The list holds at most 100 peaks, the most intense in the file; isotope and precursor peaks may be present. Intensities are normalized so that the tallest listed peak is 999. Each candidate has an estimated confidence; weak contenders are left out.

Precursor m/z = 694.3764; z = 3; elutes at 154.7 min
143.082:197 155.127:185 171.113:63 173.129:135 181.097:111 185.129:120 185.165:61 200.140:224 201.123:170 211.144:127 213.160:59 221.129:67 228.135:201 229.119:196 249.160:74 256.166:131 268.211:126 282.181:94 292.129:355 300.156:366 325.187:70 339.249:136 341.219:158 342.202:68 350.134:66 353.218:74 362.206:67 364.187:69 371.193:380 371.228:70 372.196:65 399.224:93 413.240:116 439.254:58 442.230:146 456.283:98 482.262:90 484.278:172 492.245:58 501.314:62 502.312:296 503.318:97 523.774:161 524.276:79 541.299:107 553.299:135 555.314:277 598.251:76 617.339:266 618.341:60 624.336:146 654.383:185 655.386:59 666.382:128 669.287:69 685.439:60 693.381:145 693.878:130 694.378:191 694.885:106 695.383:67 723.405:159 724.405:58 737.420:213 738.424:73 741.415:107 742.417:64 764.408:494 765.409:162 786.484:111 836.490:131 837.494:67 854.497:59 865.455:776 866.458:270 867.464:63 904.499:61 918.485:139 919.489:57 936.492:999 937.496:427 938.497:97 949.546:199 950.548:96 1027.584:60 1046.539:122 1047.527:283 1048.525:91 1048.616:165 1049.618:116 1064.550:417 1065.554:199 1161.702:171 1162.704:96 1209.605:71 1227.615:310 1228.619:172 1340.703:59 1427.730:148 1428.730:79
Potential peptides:
1) AALDLAVSLYQATFDYAIK(+8) (0.99)
Mods: a heavy SILAC label on K19 | Matched intensity: 72% | Backbone bonds with an ion: 17 of 18 | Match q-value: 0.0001 | From protein: Ran GTPase-activating protein (RanGAP, Q9VIW3) | Protein's organism: Drosophila melanogaster | Measured neutral mass: 2080.107 Da | Residues whose order the peaks leave open: none
Assigned peaks:
m/z 936.49: y8
m/z 865.46: y7
m/z 764.41: y6
m/z 937.50: y8 13C
m/z 1064.55: y9
m/z 371.19: b4
m/z 300.16: internal ALD
m/z 292.13: internal YQ
m/z 1227.62: y10
m/z 502.31: y4
m/z 1047.53: y9-17
m/z 555.31: b6
m/z 866.46: y7 13C
m/z 617.34: y5
m/z 1065.55: y9 13C
m/z 143.08: b2
m/z 229.12: internal LD
m/z 694.38: precursor(3+)
m/z 654.38: b7
m/z 155.13: y1
m/z 1228.62: y10 13C
m/z 484.28: b5
m/z 201.12: internal SL
m/z 765.41: y6 13C
m/z 523.77: y9-18(2+)
m/z 723.41: b8-18
m/z 1427.73: y12
m/z 918.49: y8-18
m/z 339.25: y3
m/z 173.13: internal SL-28
m/z 836.49: b9-18
m/z 256.17: b3
m/z 268.21: y2
m/z 1046.54: y9-18
m/z 185.13: internal AL
m/z 413.24: internal ALDL
m/z 741.42: b8
m/z 456.28: a5
m/z 938.50: y8 13C2
m/z 503.32: y4 13C
m/z 399.22: internal DLAV
m/z 1048.53: y9-17 13C
m/z 524.28: y9-18(2+) 13C
m/z 1428.73: y12 13C
m/z 1209.61: y10-18
m/z 371.23: internal LAVS
m/z 364.19: internal SLY
m/z 342.20: internal LDL
m/z 837.49: b9-18 13C
m/z 350.13: internal DYA
m/z 372.20: b4 13C
m/z 742.42: b8 13C
m/z 171.11: internal AV
m/z 867.46: y7 13C2
m/z 618.34: y5 13C
m/z 655.39: b7 13C
m/z 854.50: b9
m/z 1340.70: y11
m/z 492.25: internal SLYQ
m/z 724.41: b8-18 13C
m/z 919.49: y8-18 13C

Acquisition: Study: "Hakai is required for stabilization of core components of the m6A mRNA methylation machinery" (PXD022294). Taxon: Drosophila melanogaster. The sample: strain: S2R+; material: cells; silac mix: Hakai knockdown (heavy) vs lacZ control knockdown (light), forward. For digestion, trypsin was used. Mass spectrometer Q Exactive Plus, fragmentation HCD.